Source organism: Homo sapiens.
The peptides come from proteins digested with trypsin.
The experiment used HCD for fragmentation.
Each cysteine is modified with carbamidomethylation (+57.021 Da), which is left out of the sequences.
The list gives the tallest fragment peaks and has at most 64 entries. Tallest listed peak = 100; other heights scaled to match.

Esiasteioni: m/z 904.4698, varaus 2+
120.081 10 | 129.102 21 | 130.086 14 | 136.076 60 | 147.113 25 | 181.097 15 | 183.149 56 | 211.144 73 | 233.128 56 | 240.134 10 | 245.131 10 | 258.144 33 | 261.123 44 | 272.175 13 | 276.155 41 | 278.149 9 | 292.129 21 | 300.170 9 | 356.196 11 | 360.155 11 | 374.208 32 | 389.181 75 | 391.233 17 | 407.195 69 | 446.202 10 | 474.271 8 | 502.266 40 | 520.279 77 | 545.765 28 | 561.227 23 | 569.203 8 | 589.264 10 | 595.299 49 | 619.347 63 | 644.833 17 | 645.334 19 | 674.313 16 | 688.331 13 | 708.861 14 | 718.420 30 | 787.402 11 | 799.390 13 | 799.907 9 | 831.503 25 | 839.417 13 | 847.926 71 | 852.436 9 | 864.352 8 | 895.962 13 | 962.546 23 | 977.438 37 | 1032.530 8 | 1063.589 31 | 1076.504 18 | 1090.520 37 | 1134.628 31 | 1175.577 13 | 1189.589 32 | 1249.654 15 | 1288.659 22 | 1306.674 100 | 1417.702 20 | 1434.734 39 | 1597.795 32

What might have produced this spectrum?
LPYQGN(+0.98)ATMLVVLMEK, 0.99

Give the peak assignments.
147.113 y1, 276.155 y2, 407.195 y3, 520.279 y4, 619.347 y5, 718.420 y6, 831.503 y7, 962.546 y8, 1063.589 y9, 1134.628 y10, 1249.654 y11, 1306.674 y12, 1434.734 y13, 1597.795 y14, 847.926 y15++, 211.144 b2, 374.208 b3, 502.266 b4, 674.313 b6, 977.438 b9, 1090.520 b10, 1189.589 b11, 1288.659 b12, 129.102 y1-H2O, 130.086 y1-NH3, 258.144 y2-H2O, 389.181 y3-H2O, 644.833 y12-H2O++, 1417.702 y13-NH3, 708.861 y13-H2O++, 839.417 y15-NH3++, 356.196 b3-H2O, 183.149 a2, 474.271 a4, 895.962 precursor-NH3++, 233.128 internal PY-CO, 245.131 internal ML, 261.123 internal PY, 292.129 internal YQ, 446.202 internal PYQG, 561.227 internal PYQGN(+0.98), 136.076 immonium Y, 645.334 y12-H2O++ M+1